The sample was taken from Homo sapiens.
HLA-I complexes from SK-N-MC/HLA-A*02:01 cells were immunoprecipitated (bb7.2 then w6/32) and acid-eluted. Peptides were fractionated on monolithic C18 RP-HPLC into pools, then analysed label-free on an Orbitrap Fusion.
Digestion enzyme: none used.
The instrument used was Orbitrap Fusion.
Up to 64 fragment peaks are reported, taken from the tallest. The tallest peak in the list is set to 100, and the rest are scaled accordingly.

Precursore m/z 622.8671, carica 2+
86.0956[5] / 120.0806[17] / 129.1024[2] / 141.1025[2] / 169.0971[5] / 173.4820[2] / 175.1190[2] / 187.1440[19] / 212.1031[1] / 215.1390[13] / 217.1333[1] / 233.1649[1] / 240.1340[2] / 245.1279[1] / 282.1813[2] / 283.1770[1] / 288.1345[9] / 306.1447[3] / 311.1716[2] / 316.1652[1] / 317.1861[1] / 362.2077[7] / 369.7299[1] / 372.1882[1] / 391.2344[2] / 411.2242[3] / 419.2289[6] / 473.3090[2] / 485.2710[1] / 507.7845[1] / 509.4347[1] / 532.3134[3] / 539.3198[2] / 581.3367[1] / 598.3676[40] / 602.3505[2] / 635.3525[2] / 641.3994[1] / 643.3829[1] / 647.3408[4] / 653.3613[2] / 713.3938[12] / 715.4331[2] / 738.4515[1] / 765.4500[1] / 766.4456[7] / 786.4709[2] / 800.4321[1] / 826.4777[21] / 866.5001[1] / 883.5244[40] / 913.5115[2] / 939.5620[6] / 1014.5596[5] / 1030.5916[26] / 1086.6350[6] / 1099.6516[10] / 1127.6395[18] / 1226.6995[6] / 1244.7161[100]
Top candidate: TLFPAIEKNIV 99%
Modified residues: none
Chemical formula: C59H97N13O16
Calculated mass: 1243.7176 Da
Share of listed intensity explained: 64%
Bond coverage: 8 of 10
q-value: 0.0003
Protein's organism: Homo sapiens
Measured neutral mass: 1243.720 Da
Residues whose order the peaks leave open: T1-L2, K8-N9
Peak annotations:
86.0956  immonium L/I
120.0806  immonium F
187.1440  a2
215.1390  b2
282.1813  internal-PAI
316.1652  internal-FPA
362.2077  b3
372.1882  internal-EKN
411.2242  internal-PAIE
473.3090  y4
485.2710  internal-IEKN
507.7845  b9²⁺
539.3198  internal-PAIEK
602.3505  y5
643.3829  b6
653.3613  internal-PAIEKN
715.4331  y6
786.4709  y7
866.5001  y8-NH3
883.5244  y8
1014.5596  b9
1030.5916  y9
1099.6516  a10
1127.6395  b10
1244.7161  precursor